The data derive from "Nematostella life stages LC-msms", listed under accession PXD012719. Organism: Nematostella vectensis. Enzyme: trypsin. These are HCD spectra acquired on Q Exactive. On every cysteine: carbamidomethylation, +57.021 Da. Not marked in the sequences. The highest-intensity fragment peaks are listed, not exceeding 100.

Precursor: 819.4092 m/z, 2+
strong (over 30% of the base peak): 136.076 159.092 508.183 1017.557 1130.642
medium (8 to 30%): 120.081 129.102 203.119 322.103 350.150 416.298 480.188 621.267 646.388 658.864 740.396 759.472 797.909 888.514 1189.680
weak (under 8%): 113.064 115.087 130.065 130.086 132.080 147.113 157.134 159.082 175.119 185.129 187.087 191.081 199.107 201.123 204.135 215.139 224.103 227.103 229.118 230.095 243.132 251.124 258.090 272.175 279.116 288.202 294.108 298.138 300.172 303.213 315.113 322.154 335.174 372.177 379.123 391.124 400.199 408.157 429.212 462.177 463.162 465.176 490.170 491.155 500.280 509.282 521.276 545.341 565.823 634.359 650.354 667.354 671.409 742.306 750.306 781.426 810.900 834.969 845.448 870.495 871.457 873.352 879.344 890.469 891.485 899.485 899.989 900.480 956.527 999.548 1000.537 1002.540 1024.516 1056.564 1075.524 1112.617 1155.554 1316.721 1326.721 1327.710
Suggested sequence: (+43.01)-DYWLEELTELRK (prob. 0.85); alternatively anything else (prob. 0.15)
Precursor mass error: -3.6 ppm
Share of listed intensity explained: 71%
Backbone bonds with an ion: 11 of 11
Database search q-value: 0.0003
Protein's organism: Nematostella vectensis
Precursor neutral mass: 1636.804 Da
Annotated peaks: 147.113 y1 | 303.213 y2 | 416.298 y3 | 545.341 y4 | 646.388 y5 | 759.472 y6 | 888.514 y7 | 1017.557 y8 | 509.282 y8²⁺ | 1130.642 y9 | 565.823 y9²⁺ | 1316.721 y10 | 658.864 y10²⁺ | 740.396 y11²⁺ | 322.103 b2 | 508.183 b3 | 621.267 b4 | 750.306 b5 | 879.344 b6 | 129.102 y1-H2O | 130.086 y1-NH3 | 999.548 y8-H2O | 1000.537 y8-NH3 | 500.280 y8-H2O²⁺ | 650.354 y10-NH3²⁺ | 490.170 b3-H2O | 294.108 a2 | 480.188 a3 | 810.900 p-NH3²⁺ | 215.139 internal LT | 243.132 internal LE | 272.175 internal WL-CO | 300.172 internal WL | 322.154 internal YW-CO | 350.150 internal YW | 372.177 internal LEE | 429.212 internal WLE | 136.076 imm Y | 159.092 imm W